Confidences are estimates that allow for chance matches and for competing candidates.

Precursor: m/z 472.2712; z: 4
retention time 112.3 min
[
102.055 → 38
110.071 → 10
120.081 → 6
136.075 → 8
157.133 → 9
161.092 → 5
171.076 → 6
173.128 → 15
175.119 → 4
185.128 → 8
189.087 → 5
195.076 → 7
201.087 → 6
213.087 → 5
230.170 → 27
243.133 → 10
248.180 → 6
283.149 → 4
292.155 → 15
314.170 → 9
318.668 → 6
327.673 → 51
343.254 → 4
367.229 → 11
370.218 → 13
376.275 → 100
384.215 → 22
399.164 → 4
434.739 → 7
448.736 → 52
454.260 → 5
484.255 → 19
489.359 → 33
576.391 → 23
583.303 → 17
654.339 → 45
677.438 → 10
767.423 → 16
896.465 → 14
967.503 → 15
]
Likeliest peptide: [+229.1629]-HSEALEALETSIK[+229.1629] (confidence 0.99)
Modified residues: a TMT 6/10/11-plex tag on the N-terminus and a TMT 6/10/11-plex tag on K13
Chemical formula: C77[13C]8H142N18[15N]2O27
Calculated monoisotopic mass: 1885.0562 Da
Precursor mass error: -0.3 ppm
Matched intensity: 88%
Backbone bonds with an ion: 11 of 12
Source protein: FERM, ARHGEF and pleckstrin domain-containing protein 1 (Farp1, F8VPU2)
Residues: 647-659
Organism: Mus musculus
Precursor neutral mass: 1885.056 Da
Fragment matches:
y1 +K[+229.1629]: 376.275
y2 +I: 489.359
y3 +S: 576.391
y4 +T: 677.438
b1 +[+229.1629]-H: 367.229
b2 +S: 454.260
b3 +E: 583.303
b3 2+: 292.155
b4 +A: 654.339
b4 2+: 327.673
b5 +L: 767.423
b5 2+: 384.215
b6 +E: 896.465
b6 2+: 448.736
b7 +A: 967.503
b7 2+: 484.255
b3-H2O 2+: 283.149
b4-H2O 2+: 318.668
int AL-CO: 157.133
int TS-CO: 161.092
int TS-H2O: 171.076
int AL: 185.128
int TS: 189.087
int EA: 201.087
int LE: 243.133
int EAL: 314.170
immonium E: 102.055
immonium H: 110.071
whole tag: 230.170

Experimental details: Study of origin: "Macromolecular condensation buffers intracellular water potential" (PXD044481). The biological source of the sample is Mus musculus. Recorded for this sample: material: primary lung fibroblasts; tmt channels: control, hypoosmotic, hyperosmotic, low temperature, high temperature (duplicates) mixed in one run. Proteins were cut into peptides with trypsin. Acquired on Q Exactive with HCD.